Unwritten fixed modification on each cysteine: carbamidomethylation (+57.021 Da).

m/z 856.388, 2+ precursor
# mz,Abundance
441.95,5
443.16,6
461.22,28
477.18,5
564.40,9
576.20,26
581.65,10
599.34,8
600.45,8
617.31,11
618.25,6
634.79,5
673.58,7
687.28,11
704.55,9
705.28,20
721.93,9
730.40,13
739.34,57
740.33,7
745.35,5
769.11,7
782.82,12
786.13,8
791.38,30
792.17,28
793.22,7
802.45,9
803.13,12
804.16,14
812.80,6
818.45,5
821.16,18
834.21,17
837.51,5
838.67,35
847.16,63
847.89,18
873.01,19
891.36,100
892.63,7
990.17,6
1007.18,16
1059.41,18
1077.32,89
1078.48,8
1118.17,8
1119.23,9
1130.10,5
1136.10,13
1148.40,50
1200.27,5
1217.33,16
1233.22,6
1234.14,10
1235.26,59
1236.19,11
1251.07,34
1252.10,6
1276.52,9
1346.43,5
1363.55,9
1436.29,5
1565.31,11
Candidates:
#1 SFNQSAWGEEN(deam)GKEK [99%]
Mods: deamidation on N11; Calculated mass: 1710.7485 Da; Share of listed intensity explained: 73%; Cleavages seen: 13 of 14; Protein's organism: Trichococcus patagoniensis; Order not shown by the fragments: G12-K13
Interpreted peaks:
- y4-H2O, 443.16
- y4, 461.22
- b4, 477.18
- y5, 576.20
- b6-H2O, 617.31
- b6-H2O 13C, 618.25
- y6-H2O, 687.28
- y6, 705.28
- y13-H2O++, 730.40
- y13++, 739.34
- b7-H2O, 803.13
- b7-NH3, 804.16
- y14++, 812.80
- b7, 821.16
- y7, 834.21
- p-H2O++, 847.16
- y8, 891.36
- b9-NH3, 990.17
- b9, 1007.18
- y9-H2O, 1059.41
- y9, 1077.32
- y9 13C, 1078.48
- b10-H2O, 1118.17
- b10-NH3, 1119.23
- b10, 1136.10
- y10, 1148.40
- y11-H2O, 1217.33
- b11-H2O, 1233.22
- y11, 1235.26
- y11 13C, 1236.19
- b11, 1251.07
- b11 13C, 1252.10
- y12-NH3, 1346.43
- y12, 1363.55
- b13, 1436.29
- b14, 1565.31

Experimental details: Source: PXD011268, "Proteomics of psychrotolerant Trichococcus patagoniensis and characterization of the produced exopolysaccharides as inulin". Origin (species): Trichococcus patagoniensis. Recorded for this sample: strain: DSM 18806T; material: cells; treatment: growth at 0 °C; extract: French press lysate, in-gel tryptic digest; fraction: gel slice b. Protease for the digest: trypsin. Acquisition details: instrument LTQ Orbitrap, fragmentation CID. MS2 resolution: low (0.5 m/z tolerance).